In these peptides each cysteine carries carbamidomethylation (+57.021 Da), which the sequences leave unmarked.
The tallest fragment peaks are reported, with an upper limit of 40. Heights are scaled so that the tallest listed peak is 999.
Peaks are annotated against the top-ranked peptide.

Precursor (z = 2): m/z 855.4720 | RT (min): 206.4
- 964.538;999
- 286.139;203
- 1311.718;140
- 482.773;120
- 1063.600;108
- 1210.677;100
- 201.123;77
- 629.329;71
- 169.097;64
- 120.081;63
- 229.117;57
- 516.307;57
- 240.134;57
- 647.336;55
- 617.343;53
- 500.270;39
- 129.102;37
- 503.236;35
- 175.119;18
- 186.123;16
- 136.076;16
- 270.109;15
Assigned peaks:
- imm(F), 120.081
- y1, 175.119
- a2, 201.123
- b2, 229.117
- b3, 286.139
- y8^2, 482.773
- b5, 500.270
- y5, 617.343
- b6-H2O, 629.329
- b6, 647.336
- y8, 964.538
- y9, 1063.600
- y10, 1210.677
- y11, 1311.718
Suggested sequence: EVGLTFVPHLTPMIR (more likely than not); else DIGLTFVPHLTPMIR (less likely)
Different peptides fit this precursor.

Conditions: The sample was obtained from Pseudomonas putida KT2440. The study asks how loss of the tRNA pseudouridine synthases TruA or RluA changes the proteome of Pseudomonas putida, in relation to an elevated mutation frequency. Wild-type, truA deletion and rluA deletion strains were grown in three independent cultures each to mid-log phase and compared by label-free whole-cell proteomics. Recorded for this sample: strain: PaW85 (KT2440 isogenic); material: whole cells; genotype: truA deletion; medium: M9 glucose + casamino acids; time: mid-log phase. Protein digestion was performed with trypsin. Mass spectrometer: LTQ Orbitrap XL.